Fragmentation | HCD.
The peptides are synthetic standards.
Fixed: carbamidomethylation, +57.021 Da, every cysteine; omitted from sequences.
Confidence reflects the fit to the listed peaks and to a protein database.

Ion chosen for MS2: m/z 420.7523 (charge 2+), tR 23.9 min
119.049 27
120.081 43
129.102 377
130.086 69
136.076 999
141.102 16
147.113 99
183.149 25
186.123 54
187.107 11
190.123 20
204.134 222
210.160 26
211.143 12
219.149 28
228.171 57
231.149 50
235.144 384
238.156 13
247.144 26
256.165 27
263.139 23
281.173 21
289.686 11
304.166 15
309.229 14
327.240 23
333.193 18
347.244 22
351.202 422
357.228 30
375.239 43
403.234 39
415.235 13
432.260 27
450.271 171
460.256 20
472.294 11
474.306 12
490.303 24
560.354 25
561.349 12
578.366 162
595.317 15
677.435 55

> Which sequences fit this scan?
YVKVFGK
ID confidence: 99%

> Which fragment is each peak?
m/z 147.113: y1 +K
m/z 204.134: y2 +G
m/z 351.202: y3 +F
m/z 450.271: y4 +V
m/z 578.366: y5 +K
m/z 289.686: y5^2
m/z 677.435: y6 +V
m/z 263.139: b2 +YV
m/z 490.303: b4 +KV
m/z 129.102: y1-18
m/z 130.086: y1-17
m/z 186.123: y2-18
m/z 187.107: y2-17
m/z 333.193: y3-18
m/z 432.260: y4-18
m/z 281.173: y5-17^2
m/z 472.294: b4-18
m/z 235.144: a2
m/z 219.149: internal-VF-28
m/z 228.171: internal-VK
m/z 247.144: internal-VF
m/z 304.166: internal-VFG
m/z 327.240: internal-VKV
m/z 375.239: internal-KVF
m/z 474.306: internal-VKVF
m/z 120.081: F immonium
m/z 136.076: Y immonium

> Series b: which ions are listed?
b2 and b4.

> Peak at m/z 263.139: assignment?
The ion at m/z 263.139 is b2, corresponding to the first 2 residues (YV), charge 1+.

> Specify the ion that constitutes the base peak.
m/z 136.076 is Y immonium: the immonium ion of tyrosine.